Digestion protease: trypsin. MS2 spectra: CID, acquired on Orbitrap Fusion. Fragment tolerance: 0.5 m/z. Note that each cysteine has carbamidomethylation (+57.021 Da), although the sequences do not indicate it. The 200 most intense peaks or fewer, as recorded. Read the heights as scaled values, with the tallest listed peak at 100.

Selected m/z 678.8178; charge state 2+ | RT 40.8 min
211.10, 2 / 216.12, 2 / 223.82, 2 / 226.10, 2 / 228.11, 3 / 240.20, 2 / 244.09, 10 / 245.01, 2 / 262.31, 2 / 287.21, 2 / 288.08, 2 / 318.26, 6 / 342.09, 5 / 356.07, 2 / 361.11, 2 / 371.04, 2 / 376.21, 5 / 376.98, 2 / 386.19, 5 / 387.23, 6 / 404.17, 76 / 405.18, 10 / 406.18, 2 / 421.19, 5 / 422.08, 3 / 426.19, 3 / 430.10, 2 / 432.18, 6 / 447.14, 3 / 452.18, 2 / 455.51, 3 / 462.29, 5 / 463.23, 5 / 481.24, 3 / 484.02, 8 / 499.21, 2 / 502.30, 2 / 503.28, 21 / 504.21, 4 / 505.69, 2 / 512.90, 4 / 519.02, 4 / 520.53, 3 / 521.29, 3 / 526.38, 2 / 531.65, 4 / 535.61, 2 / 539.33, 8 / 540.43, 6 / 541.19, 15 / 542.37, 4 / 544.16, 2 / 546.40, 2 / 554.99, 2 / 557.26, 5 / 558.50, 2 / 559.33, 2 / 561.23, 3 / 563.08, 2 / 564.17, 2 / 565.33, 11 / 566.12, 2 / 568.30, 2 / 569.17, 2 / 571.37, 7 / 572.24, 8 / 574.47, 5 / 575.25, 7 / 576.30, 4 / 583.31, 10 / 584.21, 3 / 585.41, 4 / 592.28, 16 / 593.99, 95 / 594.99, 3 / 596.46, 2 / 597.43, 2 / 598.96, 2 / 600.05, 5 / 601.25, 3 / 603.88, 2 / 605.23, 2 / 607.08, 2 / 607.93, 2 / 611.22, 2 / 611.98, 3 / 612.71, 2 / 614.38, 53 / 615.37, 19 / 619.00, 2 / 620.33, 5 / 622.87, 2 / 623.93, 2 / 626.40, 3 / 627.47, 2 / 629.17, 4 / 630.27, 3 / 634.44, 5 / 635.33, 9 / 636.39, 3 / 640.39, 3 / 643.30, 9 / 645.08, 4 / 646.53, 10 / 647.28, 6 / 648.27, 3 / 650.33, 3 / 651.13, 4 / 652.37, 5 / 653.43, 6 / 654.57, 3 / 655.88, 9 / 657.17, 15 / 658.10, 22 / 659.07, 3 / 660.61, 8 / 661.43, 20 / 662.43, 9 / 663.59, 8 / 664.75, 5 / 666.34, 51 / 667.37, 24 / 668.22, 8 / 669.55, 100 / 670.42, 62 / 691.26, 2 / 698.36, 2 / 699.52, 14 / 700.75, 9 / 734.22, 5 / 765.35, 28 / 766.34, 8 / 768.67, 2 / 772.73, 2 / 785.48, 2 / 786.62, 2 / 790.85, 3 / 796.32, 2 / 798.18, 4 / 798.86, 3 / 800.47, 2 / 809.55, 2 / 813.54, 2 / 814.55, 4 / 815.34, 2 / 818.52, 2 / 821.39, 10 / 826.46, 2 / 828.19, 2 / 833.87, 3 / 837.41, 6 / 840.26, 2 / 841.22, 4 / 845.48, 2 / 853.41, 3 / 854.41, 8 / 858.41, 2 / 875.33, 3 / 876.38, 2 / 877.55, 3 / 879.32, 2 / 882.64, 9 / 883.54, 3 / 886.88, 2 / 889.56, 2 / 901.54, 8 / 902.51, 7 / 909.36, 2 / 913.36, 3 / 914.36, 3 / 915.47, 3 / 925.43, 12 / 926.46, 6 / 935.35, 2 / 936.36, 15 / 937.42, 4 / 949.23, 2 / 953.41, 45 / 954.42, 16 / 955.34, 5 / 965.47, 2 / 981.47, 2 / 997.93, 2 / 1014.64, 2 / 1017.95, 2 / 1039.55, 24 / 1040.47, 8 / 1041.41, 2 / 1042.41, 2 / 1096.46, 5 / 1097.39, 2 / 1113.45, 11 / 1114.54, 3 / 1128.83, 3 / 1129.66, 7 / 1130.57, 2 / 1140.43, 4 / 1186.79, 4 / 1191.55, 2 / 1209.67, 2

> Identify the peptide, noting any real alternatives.
GIM[+15.9949]NCVYVCPK, confident

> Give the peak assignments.
precursor-H2O^2+ = 669.55, y9^2+ = 593.99, y3 = 404.17, y5 = 666.34, b8 = 953.41, y6 = 765.35, y5 M+1 = 667.37, y8 = 1039.55, y4 = 503.28, b5 = 592.28, b8 M+1 = 954.42, b8-NH3 = 936.36, y7 = 925.43, b9 = 1113.45, y2 = 244.09, y3 M+1 = 405.18, y8 M+1 = 1040.47, y6 M+1 = 766.34, b7 = 854.41, y7 M+1 = 926.46, b4 = 432.18, y3-H2O = 386.19, b9-NH3 = 1096.46, b8-NH3 M+1 = 937.42, y4 M+1 = 504.21, b9 M+1 = 1114.54, b6 = 691.26, b9-NH3 M+1 = 1097.39

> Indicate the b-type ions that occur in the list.
b4, b5, b6, b7, b8 and b9.

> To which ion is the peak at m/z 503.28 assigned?
The m/z 503.28 peak is y4, meaning the last 4 residues (VCPK), charge 1+.